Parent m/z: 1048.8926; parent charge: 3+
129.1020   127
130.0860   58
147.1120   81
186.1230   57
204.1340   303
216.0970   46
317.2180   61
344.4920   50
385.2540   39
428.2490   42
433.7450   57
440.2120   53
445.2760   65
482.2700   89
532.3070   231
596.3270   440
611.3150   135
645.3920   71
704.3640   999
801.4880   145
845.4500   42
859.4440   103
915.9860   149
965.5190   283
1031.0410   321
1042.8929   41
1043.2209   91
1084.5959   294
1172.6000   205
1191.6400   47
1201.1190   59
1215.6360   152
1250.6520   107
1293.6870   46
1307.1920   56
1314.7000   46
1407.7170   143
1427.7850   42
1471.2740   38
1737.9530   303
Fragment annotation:
129.10,y1-H2O
130.09,y1-NH3
147.11,y1
186.12,y2-H2O
204.13,y2
216.10,internal SQ
317.22,y3
428.25,y4-NH3
433.75,b7^2
440.21,internal PADGV
445.28,y4
482.27,b4
532.31,y5
596.33,b10^2
611.32,b5
645.39,y6
704.36,b12^2
801.49,y8
859.44,b15^2
915.99,b16^2
965.52,b17^2
1031.04,b18^2
1042.89,precursor-H2O^3
1043.22,precursor-NH3^3
1084.60,y11
1172.60,b21^2
1191.64,b10
1201.12,b22^2
1215.64,y12
1250.65,b23^2
1307.19,b24^2
1314.70,y13
1407.72,b12
1427.79,y14
1471.27,b27^2
1737.95,y17
Top candidate: PLRDEVRPIDTDPNVLVMPADGVISQLGK
Confidence in the match: secure
Lower-ranked matches: n/a
Monoisotopic mass: 3143.6649 Da
Bond coverage: 17 of 28
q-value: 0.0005
Stretches of unproven order: P1-D4, V6-R7, P8-D10, T11-D12, P13-V15, P19-D21

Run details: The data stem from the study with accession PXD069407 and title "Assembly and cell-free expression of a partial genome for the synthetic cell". Recorded for this sample: material: cell-free expression reaction (PURE system); time: 16 h at 37 °C; extract: tryptic digest. Peptides were produced with trypsin as the protease. Mass spectrometer: Q Exactive.